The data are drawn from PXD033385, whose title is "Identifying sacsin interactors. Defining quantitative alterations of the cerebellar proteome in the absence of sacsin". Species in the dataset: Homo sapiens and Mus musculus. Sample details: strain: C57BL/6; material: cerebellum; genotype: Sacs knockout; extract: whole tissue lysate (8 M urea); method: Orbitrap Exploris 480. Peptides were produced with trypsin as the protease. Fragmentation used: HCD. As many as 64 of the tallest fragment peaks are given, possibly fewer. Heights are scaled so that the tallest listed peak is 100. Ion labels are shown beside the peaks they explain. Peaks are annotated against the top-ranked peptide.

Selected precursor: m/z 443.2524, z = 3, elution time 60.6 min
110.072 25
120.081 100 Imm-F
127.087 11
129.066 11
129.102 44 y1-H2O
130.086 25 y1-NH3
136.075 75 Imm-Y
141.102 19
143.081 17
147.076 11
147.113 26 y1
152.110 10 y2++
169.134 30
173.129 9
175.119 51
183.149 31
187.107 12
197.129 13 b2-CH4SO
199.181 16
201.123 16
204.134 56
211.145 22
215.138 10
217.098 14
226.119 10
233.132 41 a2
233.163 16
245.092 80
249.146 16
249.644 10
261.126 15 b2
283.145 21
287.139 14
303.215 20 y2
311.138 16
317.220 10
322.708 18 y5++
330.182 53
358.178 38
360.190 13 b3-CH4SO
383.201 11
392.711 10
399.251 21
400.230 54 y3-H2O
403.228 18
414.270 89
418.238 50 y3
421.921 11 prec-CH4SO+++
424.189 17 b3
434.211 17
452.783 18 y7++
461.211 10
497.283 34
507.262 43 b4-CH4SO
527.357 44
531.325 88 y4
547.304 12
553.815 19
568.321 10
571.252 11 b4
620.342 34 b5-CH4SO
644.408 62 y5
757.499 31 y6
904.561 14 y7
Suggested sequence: M[Oxidation]IYFLLLDRK - confident
Mass error: -1.2 ppm | Backbone bonds with an ion: 8 of 9 | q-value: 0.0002